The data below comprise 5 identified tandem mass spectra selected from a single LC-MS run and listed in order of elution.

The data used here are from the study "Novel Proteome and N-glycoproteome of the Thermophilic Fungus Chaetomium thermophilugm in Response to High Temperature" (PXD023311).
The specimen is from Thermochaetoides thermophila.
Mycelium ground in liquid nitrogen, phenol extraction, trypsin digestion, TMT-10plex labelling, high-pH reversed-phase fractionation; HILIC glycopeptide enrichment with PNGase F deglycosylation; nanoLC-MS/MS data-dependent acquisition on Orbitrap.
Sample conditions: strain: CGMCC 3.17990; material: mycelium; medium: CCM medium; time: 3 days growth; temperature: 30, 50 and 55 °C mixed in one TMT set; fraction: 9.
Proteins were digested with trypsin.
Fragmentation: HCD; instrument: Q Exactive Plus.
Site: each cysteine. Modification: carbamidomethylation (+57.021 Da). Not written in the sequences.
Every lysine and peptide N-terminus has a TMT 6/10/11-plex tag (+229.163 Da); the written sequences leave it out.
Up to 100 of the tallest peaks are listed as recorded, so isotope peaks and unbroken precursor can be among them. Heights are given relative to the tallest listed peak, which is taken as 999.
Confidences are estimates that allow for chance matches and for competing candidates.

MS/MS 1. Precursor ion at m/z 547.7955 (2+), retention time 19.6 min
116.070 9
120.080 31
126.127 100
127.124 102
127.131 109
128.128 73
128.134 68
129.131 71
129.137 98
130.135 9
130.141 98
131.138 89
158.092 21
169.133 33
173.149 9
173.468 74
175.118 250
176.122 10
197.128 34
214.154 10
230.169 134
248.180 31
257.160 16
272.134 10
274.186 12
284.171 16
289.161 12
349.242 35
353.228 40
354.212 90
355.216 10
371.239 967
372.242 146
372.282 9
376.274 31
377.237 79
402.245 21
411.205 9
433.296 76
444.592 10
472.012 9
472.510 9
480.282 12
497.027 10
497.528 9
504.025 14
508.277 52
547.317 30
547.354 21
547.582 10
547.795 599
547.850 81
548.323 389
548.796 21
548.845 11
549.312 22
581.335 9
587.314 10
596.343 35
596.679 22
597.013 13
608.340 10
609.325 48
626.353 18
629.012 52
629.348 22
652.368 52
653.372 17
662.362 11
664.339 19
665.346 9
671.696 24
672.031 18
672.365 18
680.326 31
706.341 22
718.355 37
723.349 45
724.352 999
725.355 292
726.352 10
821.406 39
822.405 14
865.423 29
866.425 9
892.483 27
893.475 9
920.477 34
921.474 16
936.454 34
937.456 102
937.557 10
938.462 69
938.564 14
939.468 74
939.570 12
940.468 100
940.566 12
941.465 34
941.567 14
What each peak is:
175.118  y1 +R
274.186  y2 +V
371.239  y3 +P
587.314  y5 +TD
718.355  y6 +M
377.237  b1 +F
508.277  b2 +M
609.325  b3 +T
724.352  b4 +D
821.406  b5 +P
920.477  b6 +V
158.092  y1-NH3
257.160  y2-NH3
353.228  y3-H2O
354.212  y3-NH3
706.341  b4-H2O
349.242  a1
480.282  a2
581.335  a3
892.483  a6
547.795  precursor++
169.133  internal-PV-CO
197.128  internal-PV
120.080  immonium F
230.169  whole tag
126.127  tag reporter
127.124  tag reporter
127.131  tag reporter
128.128  tag reporter
128.134  tag reporter
129.131  tag reporter
129.137  tag reporter
130.135  tag reporter
130.141  tag reporter
131.138  tag reporter
176.122  y1 13C
355.216  y3-NH3 13C
372.242  y3 13C
725.355  b4 13C
822.405  b5 13C
921.474  b6 13C
Best hit: FMTDPVR, 0.99
Error: -2.6 ppm | From protein: RNA helicase (CTHT_0027620, G0S768)

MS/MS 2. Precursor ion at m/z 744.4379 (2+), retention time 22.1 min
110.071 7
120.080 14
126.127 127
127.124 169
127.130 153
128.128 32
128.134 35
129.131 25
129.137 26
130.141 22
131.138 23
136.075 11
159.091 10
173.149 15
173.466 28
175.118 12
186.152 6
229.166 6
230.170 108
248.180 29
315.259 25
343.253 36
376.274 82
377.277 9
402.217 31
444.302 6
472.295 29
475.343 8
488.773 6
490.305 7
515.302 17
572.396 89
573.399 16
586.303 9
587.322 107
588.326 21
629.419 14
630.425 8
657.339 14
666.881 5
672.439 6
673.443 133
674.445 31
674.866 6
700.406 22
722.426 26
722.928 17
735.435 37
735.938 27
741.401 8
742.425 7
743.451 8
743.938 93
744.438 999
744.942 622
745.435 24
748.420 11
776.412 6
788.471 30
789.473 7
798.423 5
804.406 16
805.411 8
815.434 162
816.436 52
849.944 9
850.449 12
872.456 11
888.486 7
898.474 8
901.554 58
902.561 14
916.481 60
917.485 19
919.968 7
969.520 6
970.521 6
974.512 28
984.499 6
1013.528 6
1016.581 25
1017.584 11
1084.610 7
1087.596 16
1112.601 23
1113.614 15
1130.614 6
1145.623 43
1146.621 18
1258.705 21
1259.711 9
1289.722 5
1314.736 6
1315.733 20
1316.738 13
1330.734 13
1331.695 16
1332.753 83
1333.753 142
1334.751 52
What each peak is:
376.274  y1 +K
475.343  y2 +V
572.396  y3 +P
673.443  y4 +T
788.471  y5 +D
901.554  y6 +L
1016.581  y7 +D
1145.623  y8 +E
343.253  b1 +I
472.295  b2 +E
587.322  b3 +D
700.406  b4 +L
815.434  b5 +D
916.481  b6 +T
1013.528  b7 +P
1112.601  b8 +V
898.474  b6-H2O
315.259  a1
444.302  a2
888.486  a6
1084.610  a8
735.435  precursor-H2O++
744.438  precursor++
230.170  whole tag
126.127  tag reporter
127.124  tag reporter
127.130  tag reporter
128.128  tag reporter
128.134  tag reporter
129.131  tag reporter
129.137  tag reporter
130.141  tag reporter
131.138  tag reporter
377.277  y1 13C
573.399  y3 13C
588.326  b3 13C
674.445  y4 13C
735.938  precursor-H2O++ 13C
744.942  precursor++ 13C
789.473  y5 13C
816.436  b5 13C
902.561  y6 13C
917.485  b6 13C
1017.584  y7 13C
1113.614  b8 13C
1146.621  y8 13C
Best hit: IEDLDTPVK, 0.99
Error: -2.4 ppm | From protein: Elongation factor 3 (CTHT_0030910, G0S468)

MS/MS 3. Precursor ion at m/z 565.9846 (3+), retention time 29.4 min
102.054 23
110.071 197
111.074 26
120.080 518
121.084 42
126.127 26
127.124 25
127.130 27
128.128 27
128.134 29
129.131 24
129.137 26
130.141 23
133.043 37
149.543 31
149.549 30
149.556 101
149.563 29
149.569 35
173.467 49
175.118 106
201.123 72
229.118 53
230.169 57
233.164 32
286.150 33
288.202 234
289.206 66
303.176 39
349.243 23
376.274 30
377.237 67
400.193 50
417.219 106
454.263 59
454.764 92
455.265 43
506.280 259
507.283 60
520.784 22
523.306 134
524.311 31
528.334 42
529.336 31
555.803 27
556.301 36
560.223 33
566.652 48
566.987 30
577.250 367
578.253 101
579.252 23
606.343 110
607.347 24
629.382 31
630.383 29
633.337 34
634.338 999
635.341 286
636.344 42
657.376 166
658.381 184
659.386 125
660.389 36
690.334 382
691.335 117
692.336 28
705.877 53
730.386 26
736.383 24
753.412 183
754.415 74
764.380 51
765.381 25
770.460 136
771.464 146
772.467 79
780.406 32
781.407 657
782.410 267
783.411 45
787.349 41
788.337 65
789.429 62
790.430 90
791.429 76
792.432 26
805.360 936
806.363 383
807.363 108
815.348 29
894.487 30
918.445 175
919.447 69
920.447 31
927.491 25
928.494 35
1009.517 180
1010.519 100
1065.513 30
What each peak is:
175.118  y1 +R
288.202  y2 +L
658.381  y6
789.429  y7 +M
528.334  b3 +AIN
657.376  b4 +E
770.460  b5 +L
454.263  b6++ +H
629.382  a4
102.054  immonium E
110.071  immonium H
230.169  whole tag
126.127  tag reporter
127.124  tag reporter
127.130  tag reporter
128.128  tag reporter
128.134  tag reporter
129.131  tag reporter
129.137  tag reporter
130.141  tag reporter
111.074  immonium H 13C
289.206  y2 13C
659.386  y6 13C
660.389  y6 13C2
Best hit: AINELHMALADLR, 0.99
Error: -1.2 ppm | From protein: ATP-dependent RNA helicase SUV3, mitochondrial (CTHT_0032870, G0S5G4)

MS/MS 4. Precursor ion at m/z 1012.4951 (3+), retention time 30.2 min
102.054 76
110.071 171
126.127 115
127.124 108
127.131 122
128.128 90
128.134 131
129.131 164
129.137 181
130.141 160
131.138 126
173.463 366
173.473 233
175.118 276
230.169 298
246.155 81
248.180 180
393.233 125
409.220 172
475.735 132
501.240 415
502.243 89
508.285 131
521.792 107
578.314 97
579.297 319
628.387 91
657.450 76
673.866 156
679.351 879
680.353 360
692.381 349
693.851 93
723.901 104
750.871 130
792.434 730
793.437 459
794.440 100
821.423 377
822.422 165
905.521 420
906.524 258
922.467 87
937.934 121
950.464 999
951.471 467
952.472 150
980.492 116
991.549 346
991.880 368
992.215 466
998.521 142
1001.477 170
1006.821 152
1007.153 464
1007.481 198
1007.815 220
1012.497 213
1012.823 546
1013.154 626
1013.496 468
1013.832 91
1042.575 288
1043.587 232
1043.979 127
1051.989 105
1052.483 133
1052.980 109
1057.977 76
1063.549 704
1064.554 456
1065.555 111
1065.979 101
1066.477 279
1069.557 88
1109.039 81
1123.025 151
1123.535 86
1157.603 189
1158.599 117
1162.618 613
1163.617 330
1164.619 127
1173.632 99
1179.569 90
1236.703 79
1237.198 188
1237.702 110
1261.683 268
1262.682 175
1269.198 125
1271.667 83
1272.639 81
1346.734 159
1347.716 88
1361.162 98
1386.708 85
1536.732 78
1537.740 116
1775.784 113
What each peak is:
175.118  y1 +R
246.155  y2 +A
409.220  y3 +Y
508.285  y4 +V
679.351  y6 +GN
792.434  y7 +I
905.521  y8 +L
1042.575  y9 +H
521.792  y9++
1157.603  y10 +D
393.233  b1 +Y
579.297  b3 +GE
692.381  b4 +L
821.423  b5 +E
950.464  b6 +E
1063.549  b7 +L
1162.618  b8 +V
1261.683  b9 +V
1536.732  b11 +CD
1065.979  b16++
922.467  a6
1006.821  precursor-NH3+++
1012.497  precursor+++
102.054  immonium E
110.071  immonium H
230.169  whole tag
126.127  tag reporter
127.124  tag reporter
127.131  tag reporter
128.128  tag reporter
128.134  tag reporter
129.131  tag reporter
129.137  tag reporter
130.141  tag reporter
131.138  tag reporter
680.353  y6 13C
793.437  y7 13C
794.440  y7 13C2
822.422  b5 13C
906.524  y8 13C
951.471  b6 13C
952.472  b6 13C2
1007.153  precursor-NH3+++ 13C
1007.481  precursor-NH3+++ 13C2
1007.815  precursor-NH3+++ 13C3
1012.823  precursor+++ 13C
1013.154  precursor+++ 13C2
1013.496  precursor+++ 13C3
1043.587  y9 13C
1064.554  b7 13C
1065.555  b7 13C2
1158.599  y10 13C
1163.617  b8 13C
1164.619  b8 13C2
1262.682  b9 13C
1537.740  b11 13C
Best hit: YGELEELVVCDNNNDHLIGNVYAR, 0.99
Error: -0.7 ppm | From protein: Putative splicing factor (CTHT_0056140, G0SC69)

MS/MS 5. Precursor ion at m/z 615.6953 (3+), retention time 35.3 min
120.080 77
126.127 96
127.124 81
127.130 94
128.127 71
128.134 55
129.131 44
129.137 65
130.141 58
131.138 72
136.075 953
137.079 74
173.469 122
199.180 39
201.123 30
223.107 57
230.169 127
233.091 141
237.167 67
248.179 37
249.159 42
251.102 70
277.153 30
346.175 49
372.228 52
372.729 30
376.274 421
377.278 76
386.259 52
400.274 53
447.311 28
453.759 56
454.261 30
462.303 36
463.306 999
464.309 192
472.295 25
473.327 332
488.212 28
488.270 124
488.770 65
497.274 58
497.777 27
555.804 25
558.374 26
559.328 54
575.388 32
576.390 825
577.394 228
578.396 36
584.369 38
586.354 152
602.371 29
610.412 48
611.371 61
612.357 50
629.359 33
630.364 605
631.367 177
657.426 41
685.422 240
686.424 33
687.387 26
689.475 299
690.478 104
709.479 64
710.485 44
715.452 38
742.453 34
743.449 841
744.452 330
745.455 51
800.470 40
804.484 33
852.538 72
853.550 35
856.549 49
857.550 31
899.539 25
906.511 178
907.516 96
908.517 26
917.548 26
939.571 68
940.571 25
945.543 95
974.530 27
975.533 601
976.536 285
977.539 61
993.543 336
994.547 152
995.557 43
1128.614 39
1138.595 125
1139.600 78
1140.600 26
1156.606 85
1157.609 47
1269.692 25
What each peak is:
376.274  y1 +K
463.306  y2 +S
576.390  y3 +L
689.475  y4 +L
852.538  y5 +Y
939.571  y6 +S
472.295  b2 +EL
559.328  b3 +S
630.364  b4 +A
743.449  b5 +I
906.511  b6 +Y
993.543  b7 +S
1156.606  b8 +Y
1269.692  b9 +L
612.357  b4-H2O
975.533  b7-H2O
1138.595  b8-H2O
602.371  a4
715.452  a5
1128.614  a8
201.123  internal-LS
223.107  internal-YS-CO
233.091  internal-YS-H2O
249.159  internal-IY-CO
251.102  internal-YS
277.153  internal-IY
136.075  immonium Y
230.169  whole tag
126.127  tag reporter
127.124  tag reporter
127.130  tag reporter
128.127  tag reporter
128.134  tag reporter
129.131  tag reporter
129.137  tag reporter
130.141  tag reporter
131.138  tag reporter
137.079  immonium Y 13C
377.278  y1 13C
464.309  y2 13C
577.394  y3 13C
578.396  y3 13C2
631.367  b4 13C
690.478  y4 13C
744.452  b5 13C
745.455  b5 13C2
907.516  b6 13C
908.517  b6 13C2
940.571  y6 13C
976.536  b7-H2O 13C
977.539  b7-H2O 13C2
994.547  b7 13C
995.557  b7 13C2
1139.600  b8-H2O 13C
1140.600  b8-H2O 13C2
1157.609  b8 13C
Best hit: ELSAIYSYLLSK, 0.99
Error: -3.3 ppm | From protein: Cyclin-like domain-containing protein (CTHT_0038670, G0S8N0)